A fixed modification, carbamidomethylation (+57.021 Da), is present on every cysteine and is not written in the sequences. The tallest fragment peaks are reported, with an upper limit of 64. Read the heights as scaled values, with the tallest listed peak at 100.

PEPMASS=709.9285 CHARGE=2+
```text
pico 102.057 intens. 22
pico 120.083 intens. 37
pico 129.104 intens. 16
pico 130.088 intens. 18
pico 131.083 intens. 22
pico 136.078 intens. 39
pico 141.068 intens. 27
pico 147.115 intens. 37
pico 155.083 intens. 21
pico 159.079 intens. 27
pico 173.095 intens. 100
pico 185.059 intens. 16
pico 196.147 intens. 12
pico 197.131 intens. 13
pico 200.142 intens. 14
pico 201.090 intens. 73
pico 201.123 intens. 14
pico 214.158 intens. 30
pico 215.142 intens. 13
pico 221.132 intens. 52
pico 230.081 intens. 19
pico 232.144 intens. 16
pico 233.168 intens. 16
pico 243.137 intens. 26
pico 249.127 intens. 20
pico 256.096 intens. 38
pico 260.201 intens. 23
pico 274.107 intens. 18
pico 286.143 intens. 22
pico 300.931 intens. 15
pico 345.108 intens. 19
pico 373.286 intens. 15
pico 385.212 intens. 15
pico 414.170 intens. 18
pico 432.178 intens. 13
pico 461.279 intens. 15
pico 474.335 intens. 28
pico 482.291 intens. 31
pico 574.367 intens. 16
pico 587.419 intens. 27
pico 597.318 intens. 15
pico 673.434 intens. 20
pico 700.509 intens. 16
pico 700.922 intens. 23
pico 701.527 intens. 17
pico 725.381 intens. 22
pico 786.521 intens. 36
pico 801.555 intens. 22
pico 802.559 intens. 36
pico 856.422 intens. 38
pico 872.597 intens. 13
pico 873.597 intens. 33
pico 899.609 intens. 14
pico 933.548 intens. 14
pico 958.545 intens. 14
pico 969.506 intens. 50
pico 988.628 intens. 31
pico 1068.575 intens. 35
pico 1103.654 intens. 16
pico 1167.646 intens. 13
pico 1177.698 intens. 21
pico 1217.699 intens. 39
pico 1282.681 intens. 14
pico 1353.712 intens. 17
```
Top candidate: QIDYIIVLGSGIK (99%)
PTMs: none; Chemical formula: C66H111N15O19; Intensity explained: 19%
Peak identities: y1 (147.115), y2 (260.201), y5 (461.279), y6 (574.367), y7 (673.434), y8 (786.521), y9 (899.609), y11 (1177.698), y1-H2O (129.104), y1-NH3 (130.088), a2 (214.158), prec-H2O²⁺ (700.922), Imm-Y (136.078)
Likely co-fragmented peptide: GTDSAIEVADVVLMQDHLGR, charge 3, m/z 709.37; its peaks: b2 (159.079), y2 (232.144), b3 (274.107), b5 (432.178), y4 (482.291), y5 (597.318), y6 (725.381), y7 (856.422), y8 (969.506), y9 (1068.575), y10 (1167.646), y11 (1282.681), y12 (1353.712)

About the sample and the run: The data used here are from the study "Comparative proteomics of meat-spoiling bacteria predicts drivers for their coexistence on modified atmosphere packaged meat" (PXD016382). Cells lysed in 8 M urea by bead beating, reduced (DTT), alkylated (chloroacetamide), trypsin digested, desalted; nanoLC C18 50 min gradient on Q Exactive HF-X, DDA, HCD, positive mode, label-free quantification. Experimental condition: material: bacterial cells; medium: meat simulation medium; time: exponential growth phase. Proteins were cut into peptides with trypsin. Note that the data were acquired on Q Exactive HF-X with HCD fragmentation.